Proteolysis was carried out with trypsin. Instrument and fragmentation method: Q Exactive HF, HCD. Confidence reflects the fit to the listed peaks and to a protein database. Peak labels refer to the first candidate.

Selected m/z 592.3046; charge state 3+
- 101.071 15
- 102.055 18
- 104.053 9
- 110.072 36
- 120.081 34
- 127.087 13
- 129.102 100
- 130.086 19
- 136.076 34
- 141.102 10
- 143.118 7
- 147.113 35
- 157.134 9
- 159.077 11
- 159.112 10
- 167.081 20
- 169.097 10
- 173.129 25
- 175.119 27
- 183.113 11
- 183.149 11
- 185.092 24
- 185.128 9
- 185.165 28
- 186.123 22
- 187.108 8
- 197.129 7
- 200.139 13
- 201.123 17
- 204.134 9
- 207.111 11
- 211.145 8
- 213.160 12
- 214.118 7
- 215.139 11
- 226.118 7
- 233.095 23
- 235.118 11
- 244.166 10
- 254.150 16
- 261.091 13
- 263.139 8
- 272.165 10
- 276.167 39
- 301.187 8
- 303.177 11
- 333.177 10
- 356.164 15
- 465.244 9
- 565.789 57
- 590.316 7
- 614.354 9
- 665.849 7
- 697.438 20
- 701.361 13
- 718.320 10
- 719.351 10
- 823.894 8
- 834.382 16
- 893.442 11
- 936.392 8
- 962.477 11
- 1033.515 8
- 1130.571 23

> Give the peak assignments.
102.055	a1
104.053	M immonium
129.102	y1-H2O
130.086	y1-NH3
147.113	y1
233.095	a2
261.091	b2
333.177	y3
356.164	b3-H2O
565.789	y11(2+)
590.316	y6
665.849	y13(2+)
701.361	y14(2+)
719.351	y7
834.382	y8
962.477	y9
1033.515	y10
1130.571	y11

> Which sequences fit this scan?
EMLASLPAKDEGTVGEK (98%)

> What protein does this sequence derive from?
Mitochondrial ribosomal protein S11 (mRpS11, Q9VEN6), residues 40 to 56.

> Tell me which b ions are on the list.
b2.

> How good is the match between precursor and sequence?
Calculated m/z 592.3012 implies an error of +5.7 ppm.